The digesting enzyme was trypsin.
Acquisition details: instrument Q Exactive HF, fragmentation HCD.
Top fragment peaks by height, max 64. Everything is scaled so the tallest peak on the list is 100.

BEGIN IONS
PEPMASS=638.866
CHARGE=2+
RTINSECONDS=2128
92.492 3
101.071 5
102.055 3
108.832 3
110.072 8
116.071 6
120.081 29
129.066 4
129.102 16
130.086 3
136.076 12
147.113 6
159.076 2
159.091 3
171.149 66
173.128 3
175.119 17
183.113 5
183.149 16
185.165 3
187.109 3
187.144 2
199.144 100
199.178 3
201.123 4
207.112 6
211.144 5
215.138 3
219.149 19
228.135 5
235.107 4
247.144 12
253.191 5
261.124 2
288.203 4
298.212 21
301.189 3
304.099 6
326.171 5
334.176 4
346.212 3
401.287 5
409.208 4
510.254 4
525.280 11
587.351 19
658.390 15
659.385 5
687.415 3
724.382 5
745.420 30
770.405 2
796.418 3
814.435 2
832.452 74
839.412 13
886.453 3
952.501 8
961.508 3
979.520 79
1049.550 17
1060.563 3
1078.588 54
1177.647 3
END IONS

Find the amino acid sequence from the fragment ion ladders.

Neutral mass 1275.717 Da (precursor m/z 638.866, 2+).

From a start of water plus a proton (19.018), the y ions read from the C-terminal end:
y1 175.119: +156.101 = R
y2 288.203: +113.084 = L/I
y3 401.287: +113.084 = L/I
y 587.351: +186.064 = perhaps W, or A + D, or E + G (order unknown)
y 658.390: +71.039 = A
y 745.420: +87.030 = S
y 832.452: +87.032 = S
y 979.520: +147.068 = F
y 1078.588: +99.068 = V
y 1177.647: +99.059 = V
What remains between the final y ion and the whole peptide (MH+)? 99.08 = V

b series, N-terminal end first, starting from the mass of a proton (1.007):
b2 199.144: +198.137 = a mass that would fit V + V
b3 298.212: +99.068 = V

The steps fix VVVFSSA[186.064 Da]LLR, where a mass stands for residues that they leave open. Mass does not tell L from I, so L stands for either.

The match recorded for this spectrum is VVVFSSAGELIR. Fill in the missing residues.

186.064 Da is GE, whose residues add up to 186.064.
Peptide mass: 1275.719 Da (calculated).

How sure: 99%
Labelled peaks:
mz,ion
175.119,y1
288.203,y2
401.287,y3
587.351,y5
658.390,y6
745.420,y7
832.452,y8
979.520,y9
1078.588,y10
1177.647,y11
199.144,b2
298.212,b3
814.435,y8-18
961.508,y9-18
171.149,a2
101.071,internal AG-28
129.066,internal AG
159.076,internal SA
207.112,internal FS-28
219.149,internal VF-28
235.107,internal FS
247.144,internal VF
334.176,internal VFS
346.212,internal VVF
102.055,imm E
120.081,imm F